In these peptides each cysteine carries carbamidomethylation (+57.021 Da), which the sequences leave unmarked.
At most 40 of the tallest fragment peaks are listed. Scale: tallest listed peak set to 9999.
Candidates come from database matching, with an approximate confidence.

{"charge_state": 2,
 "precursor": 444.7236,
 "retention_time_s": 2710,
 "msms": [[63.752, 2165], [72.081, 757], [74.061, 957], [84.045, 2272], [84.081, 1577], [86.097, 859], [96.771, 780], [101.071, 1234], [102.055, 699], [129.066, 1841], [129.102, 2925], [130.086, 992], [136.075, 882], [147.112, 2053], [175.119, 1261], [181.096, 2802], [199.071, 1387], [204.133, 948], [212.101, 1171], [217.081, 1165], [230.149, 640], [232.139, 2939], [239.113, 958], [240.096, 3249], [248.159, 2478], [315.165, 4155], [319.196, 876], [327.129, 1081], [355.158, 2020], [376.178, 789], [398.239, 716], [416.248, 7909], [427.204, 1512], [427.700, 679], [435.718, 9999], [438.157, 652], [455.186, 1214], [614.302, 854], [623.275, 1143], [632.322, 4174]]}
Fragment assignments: {"T immonium": 74.061, "E-H2O immonium": 84.045, "K-NH3 immonium": 84.081, "a1": 101.071, "E immonium": 102.055, "y1-H2O": 129.102, "y1-NH3": 130.086, "y1": 147.112, "internal-SE-H2O": 199.071, "internal-SE": 217.081, "y2-H2O": 230.149, "b2-H2O": 239.113, "b2-NH3": 240.096, "y2": 248.159, "y3": 319.196, "b3-NH3": 327.129, "y4-H2O": 398.239, "y4": 416.248, "parent-H2O^2+": 435.718, "b4-H2O": 455.186, "b6-H2O": 623.275, "y6": 632.322}
Match: QQSEPATK (confidence 99%)
Modifications: none
Formula: C36H61N11O15
Mass error: -2.5 ppm
Matched intensity: 65%
Backbone bonds with an ion: 5 of 7
Termini: one end was not made by the enzyme
Stretches of unproven order: S3-E4

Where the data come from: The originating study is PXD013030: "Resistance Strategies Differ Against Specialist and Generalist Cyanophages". Sample details: organism: Synechococcus; treatment: cyanophage infection. The proteins had been digested by trypsin. The instrument in this experiment was Q Exactive; ions were fragmented by HCD.